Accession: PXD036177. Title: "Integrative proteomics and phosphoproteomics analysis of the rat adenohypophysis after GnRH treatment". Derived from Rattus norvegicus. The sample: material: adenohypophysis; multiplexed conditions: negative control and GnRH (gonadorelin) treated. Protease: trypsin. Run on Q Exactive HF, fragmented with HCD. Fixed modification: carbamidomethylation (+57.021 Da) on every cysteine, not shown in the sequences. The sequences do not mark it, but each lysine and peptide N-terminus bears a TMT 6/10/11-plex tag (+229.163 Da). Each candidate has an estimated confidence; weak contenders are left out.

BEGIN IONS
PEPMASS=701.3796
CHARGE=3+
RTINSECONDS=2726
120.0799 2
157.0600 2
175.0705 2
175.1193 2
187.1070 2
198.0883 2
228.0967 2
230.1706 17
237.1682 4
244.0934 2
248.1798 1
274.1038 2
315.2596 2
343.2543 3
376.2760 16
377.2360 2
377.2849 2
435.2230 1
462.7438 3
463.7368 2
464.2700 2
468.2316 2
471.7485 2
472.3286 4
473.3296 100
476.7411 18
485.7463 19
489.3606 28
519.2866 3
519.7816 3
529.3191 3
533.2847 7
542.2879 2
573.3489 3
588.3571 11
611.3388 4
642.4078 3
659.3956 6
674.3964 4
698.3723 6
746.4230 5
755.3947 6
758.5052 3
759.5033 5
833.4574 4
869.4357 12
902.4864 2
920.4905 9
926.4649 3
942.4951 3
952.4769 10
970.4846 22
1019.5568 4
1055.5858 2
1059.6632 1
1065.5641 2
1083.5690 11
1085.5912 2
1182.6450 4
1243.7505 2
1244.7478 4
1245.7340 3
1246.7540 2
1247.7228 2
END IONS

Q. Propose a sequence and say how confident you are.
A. FSFSGNTLVSSSADPK (99%)

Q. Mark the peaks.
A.
| m/z | ion |
|---|---|
| 120.08 | imm(F) |
| 157.06 | int. SS-H2O |
| 175.07 | int. SS |
| 187.11 | int. VS |
| 230.17 | whole tag |
| 237.17 | y2^2 |
| 274.10 | int. SAD |
| 376.28 | y1 |
| 377.24 | b1 |
| 464.27 | b2 |
| 473.33 | y2 |
| 588.36 | y3 |
| 611.34 | b3 |
| 659.40 | y4 |
| 698.37 | b4 |
| 746.42 | y5 |
| 755.39 | b5 |
| 833.46 | y6 |
| 869.44 | b6 |
| 902.49 | y7-H2O |
| 920.49 | y7 |
| 942.50 | a7 |
| 952.48 | b7-H2O |
| 970.48 | b7 |
| 1019.56 | y8 |
| 1065.56 | b8-H2O |
| 1083.57 | b8 |
| 1182.65 | b9 |

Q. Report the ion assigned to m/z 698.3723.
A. m/z 698.3723 is b4: the first 4 residues (FSFS), charge 1+.

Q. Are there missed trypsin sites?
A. No missed cleavages.

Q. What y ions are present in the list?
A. y1, y2, y3, y4, y5, y6, y7 and y8.